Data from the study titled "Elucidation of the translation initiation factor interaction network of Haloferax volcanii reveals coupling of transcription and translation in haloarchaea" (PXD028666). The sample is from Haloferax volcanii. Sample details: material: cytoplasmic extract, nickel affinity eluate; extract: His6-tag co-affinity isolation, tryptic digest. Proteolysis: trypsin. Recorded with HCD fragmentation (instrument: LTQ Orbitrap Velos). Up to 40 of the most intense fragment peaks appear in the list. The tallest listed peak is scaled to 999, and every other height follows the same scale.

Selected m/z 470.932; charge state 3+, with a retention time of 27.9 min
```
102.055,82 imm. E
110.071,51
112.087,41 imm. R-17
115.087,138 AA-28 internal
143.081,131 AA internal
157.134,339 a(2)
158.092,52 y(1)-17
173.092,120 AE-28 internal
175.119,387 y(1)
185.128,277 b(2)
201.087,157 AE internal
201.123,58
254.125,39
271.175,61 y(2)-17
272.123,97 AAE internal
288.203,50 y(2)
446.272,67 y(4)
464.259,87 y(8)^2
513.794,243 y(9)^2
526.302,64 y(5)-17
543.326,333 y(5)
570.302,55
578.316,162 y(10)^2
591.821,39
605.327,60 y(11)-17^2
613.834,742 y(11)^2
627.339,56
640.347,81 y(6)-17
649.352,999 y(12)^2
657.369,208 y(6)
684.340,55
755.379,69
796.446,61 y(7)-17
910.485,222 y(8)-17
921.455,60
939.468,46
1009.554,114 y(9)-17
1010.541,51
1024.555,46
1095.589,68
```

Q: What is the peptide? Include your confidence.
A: {"IAAEVNRNPGTIR": "confident, 99%"}

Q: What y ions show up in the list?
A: y1, y2, y4, y5, y6, y8, y9, y10, y11 and y12.

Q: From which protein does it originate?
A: Rrf2 family transcriptional regulator (JK351_09405, A0A8T5CXZ1), residues 33 to 45.